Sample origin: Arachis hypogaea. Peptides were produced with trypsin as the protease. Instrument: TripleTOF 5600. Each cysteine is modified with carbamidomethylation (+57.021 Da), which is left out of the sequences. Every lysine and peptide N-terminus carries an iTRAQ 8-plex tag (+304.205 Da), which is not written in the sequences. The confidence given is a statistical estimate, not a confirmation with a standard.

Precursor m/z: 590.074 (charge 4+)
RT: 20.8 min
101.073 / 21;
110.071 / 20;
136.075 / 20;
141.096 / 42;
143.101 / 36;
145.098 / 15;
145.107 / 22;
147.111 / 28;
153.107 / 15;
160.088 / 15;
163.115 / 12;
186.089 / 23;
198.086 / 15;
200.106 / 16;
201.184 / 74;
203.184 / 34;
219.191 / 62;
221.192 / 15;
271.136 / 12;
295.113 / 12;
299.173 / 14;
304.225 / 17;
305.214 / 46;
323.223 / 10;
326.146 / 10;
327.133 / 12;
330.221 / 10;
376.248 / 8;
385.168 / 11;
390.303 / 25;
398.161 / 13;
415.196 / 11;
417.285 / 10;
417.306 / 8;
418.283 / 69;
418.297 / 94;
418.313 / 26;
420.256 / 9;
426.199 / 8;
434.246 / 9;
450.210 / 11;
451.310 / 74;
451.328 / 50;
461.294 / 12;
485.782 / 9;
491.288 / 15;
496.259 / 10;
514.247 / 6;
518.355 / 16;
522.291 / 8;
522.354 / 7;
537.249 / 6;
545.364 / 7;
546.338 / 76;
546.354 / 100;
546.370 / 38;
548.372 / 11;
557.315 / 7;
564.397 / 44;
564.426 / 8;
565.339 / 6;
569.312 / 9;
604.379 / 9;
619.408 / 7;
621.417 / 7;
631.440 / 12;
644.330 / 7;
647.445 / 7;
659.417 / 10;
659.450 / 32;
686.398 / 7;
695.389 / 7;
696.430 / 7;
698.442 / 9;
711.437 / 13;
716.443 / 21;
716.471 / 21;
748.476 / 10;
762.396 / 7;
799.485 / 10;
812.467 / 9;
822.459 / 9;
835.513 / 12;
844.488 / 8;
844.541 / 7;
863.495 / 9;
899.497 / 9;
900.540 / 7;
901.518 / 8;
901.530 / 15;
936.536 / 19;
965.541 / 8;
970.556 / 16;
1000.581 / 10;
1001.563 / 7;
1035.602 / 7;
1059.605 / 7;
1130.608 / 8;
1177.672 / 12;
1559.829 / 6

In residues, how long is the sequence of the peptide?
Peptide length = 17 residues.

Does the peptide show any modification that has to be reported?
Yes. Present: oxidation on M15.

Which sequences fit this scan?
IQLGQGSAAQVTSTM[Oxidation]LK, probability 99%

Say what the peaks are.
546.354 (b2); 418.297 (b1); 451.310 (y1); 305.214 (whole tag); 564.397 (y2); 659.450 (b3); 390.303 (a1); 716.471 (b4); 518.355 (a2); 970.556 (b7-H2O); 901.530 (b6); 299.173 (internal QLG); 711.437 (y3); 835.513 (y5-CH4SO); 631.440 (a3); 1000.581 (y6); 698.442 (b4-H2O); 1059.605 (b8)